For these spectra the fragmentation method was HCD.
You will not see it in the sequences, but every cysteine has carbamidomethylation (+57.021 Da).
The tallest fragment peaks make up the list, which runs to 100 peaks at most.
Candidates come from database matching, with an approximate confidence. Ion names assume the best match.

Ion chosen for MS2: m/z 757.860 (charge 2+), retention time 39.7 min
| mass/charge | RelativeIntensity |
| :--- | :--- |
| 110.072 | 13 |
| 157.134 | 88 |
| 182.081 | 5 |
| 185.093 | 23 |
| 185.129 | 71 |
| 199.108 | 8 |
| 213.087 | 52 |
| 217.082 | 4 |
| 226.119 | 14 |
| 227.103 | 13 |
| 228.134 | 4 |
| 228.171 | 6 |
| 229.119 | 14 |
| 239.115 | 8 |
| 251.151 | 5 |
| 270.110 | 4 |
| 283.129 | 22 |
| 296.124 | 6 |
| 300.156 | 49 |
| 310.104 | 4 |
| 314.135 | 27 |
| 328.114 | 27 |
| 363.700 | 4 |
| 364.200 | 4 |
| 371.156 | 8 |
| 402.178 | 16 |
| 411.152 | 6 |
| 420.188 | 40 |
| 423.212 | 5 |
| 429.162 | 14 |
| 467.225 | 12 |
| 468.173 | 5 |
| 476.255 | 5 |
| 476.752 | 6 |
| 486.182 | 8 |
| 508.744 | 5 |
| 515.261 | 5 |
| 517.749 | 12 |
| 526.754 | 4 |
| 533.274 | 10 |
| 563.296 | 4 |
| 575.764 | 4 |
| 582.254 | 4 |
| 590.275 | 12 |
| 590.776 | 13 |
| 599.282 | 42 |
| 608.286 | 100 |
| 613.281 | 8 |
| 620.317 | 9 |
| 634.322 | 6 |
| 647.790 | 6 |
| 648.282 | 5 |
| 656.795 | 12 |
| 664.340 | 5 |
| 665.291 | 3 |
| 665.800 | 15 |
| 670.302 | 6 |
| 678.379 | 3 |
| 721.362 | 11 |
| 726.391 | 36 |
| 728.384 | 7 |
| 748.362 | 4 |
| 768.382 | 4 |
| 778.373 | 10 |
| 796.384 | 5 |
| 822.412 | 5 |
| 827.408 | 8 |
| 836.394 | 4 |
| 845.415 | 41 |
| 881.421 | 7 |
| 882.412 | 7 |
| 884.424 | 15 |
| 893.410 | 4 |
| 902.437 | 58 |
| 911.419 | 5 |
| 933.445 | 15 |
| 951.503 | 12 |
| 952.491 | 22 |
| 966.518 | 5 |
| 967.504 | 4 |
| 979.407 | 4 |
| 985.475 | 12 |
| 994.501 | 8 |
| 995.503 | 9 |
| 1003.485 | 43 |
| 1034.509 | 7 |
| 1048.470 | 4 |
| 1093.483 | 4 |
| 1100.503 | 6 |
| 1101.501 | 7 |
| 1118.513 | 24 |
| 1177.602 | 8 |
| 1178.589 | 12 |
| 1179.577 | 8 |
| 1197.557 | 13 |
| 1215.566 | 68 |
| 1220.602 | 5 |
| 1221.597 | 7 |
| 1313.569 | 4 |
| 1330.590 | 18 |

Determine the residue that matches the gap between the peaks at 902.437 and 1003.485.
gap=101.048; residue=threonine (T); residue mass=101.048

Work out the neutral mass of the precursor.
First m/z − 1.00728, then × 2: 1513.705 Da.

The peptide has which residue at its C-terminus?
Tyrosine, written Y.

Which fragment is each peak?
110.072 = immonium H; 157.134 = a_2; 182.081 = y_1; 185.093 = DP-CO internal; 185.129 = b_2; 213.087 = DP internal; 217.082 = DT internal; 229.119 = LD internal; 239.115 = HT internal; 251.151 = LH internal; 283.129 = y_2; 296.124 = PDT-H2O internal; 300.156 = b_3; 314.135 = PDT internal; 328.114 = DPD internal; 371.156 = PDTG internal; 402.178 = y_3-H2O; 420.188 = y_3; 423.212 = y_7++; 429.162 = DPDT internal; 515.261 = y_4-H2O; 533.274 = y_4; 563.296 = PNTLH internal; 582.254 = PDTGPN internal; 599.282 = y_11-H2O++; 608.286 = y_11++; 613.281 = b_6; 634.322 = y_5; 656.795 = y_12-H2O++; 664.340 = PNTLHT internal; 665.800 = y_12++; 670.302 = b_7; 748.362 = y_6; 827.408 = y_7-H2O; 845.415 = y_7; 884.424 = y_8-H2O; 902.437 = y_8; 985.475 = y_9-H2O; 1003.485 = y_9; 1100.503 = y_10-H2O; 1101.501 = y_10-H2O iso1; 1118.513 = y_10; 1197.557 = y_11-H2O; 1215.566 = y_11; 1313.569 = y_12-NH3; 1330.590 = y_12

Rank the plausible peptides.
ALDPDTGPNTLHTY 0.99

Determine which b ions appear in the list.
b2, b3, b6 and b7.

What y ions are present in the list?
y1, y2, y3, y4, y5, y6, y7, y8, y9, y10, y11 and y12.